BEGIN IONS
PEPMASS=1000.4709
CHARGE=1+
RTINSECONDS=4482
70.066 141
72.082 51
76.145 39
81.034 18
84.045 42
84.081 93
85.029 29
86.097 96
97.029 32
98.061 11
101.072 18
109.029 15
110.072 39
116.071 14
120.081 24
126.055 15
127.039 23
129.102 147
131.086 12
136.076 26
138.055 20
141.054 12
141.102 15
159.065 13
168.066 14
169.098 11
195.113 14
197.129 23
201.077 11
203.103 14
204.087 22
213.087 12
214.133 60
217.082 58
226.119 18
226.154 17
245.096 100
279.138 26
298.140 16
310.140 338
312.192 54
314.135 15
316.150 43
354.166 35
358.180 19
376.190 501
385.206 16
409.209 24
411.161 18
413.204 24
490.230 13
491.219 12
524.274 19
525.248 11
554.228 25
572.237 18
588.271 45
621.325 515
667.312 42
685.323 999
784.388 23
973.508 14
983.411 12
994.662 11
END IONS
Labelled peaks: {"685.32": "y(6)", "621.33": "y(6)-CH4SO", "376.19": "y(3)", "310.14": "internal PPD", "70.07": "Imm-P", "245.10": "internal PM[Oxidation]", "86.10": "Imm-L/I", "217.08": "b(2)", "312.19": "y(3)-CH4SO", "72.08": "Imm-V", "588.27": "y(5)", "316.15": "b(3)", "667.31": "y(6)-H2O", "84.05": "Imm-E-H2O", "279.14": "y(2)", "554.23": "internal PPDPM[Oxidation]", "409.21": "internal VPPD", "413.20": "b(4)", "784.39": "y(7)", "197.13": "internal VP", "524.27": "y(5)-CH4SO", "358.18": "y(3)-H2O", "385.21": "a(4)", "195.11": "internal PP", "491.22": "y(4)", "213.09": "internal PD"}
Proposed peptide: SEVPPDPM[Oxidation]L - high, 99%
PTMs: oxidation on M8
Monoisotopic mass: 999.4583 Da
Mass error: +5.3 ppm
Bond coverage: 6 of 8
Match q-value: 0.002
Taxon: Homo sapiens
Residues the ladder does not order: S1-E2, M8-L9

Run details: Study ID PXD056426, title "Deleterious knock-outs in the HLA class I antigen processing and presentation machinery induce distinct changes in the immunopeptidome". Species of origin: Homo sapiens. Sample details: strain: HAP1; material: cultured cells; extract: HLA class I immunopeptides (W6/32 immunoprecipitation). The peptides under study were measured in the absence of a protease digestion step. Acquired on Q Exactive HF with HCD.